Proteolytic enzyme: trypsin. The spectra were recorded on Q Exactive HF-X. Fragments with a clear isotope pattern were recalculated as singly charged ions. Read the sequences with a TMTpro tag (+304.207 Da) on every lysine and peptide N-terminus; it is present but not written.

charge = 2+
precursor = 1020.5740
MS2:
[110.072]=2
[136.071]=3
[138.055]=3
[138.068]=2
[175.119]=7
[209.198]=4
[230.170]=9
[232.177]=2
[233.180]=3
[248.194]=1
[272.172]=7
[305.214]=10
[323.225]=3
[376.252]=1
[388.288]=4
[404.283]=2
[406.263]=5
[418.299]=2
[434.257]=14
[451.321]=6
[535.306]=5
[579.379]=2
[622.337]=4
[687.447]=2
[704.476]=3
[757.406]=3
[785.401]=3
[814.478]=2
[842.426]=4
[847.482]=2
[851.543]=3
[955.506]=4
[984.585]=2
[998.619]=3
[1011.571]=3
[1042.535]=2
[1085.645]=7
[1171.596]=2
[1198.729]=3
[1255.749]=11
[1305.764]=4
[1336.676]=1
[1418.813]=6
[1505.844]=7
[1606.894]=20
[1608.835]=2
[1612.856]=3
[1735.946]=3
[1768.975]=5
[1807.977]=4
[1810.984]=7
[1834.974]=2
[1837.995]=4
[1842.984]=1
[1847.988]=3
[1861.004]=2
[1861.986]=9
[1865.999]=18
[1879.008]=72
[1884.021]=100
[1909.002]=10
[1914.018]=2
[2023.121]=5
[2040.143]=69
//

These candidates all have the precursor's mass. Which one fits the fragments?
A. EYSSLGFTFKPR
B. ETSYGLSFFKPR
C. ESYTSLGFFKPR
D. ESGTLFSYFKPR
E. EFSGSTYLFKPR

The peptide is ETSYGLSFFKPR (B). Matched b and y fragment ions: 9 for A, 20 for B, 13 for C, 9 for D and 9 for E.

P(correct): 99%
Matched peaks: [(175.12, "y1"), (272.17, "y2"), (305.21, "whole tag"), (406.26, "a1"), (434.26, "b1"), (535.31, "b2"), (622.34, "b3"), (687.45, "y3-17"), (704.48, "y3"), (757.41, "a4"), (785.40, "b4"), (814.48, "int SFFK"), (842.43, "b5"), (851.54, "y4"), (955.51, "b6"), (998.62, "y5"), (1011.57, "parent-18^2+"), (1042.54, "b7"), (1085.65, "y6"), (1171.60, "b8-18"), (1198.73, "y7"), (1255.75, "y8"), (1336.68, "b9"), (1418.81, "y9"), (1505.84, "y10"), (1606.89, "y11"), (1768.98, "b10"), (2040.14, "parent")]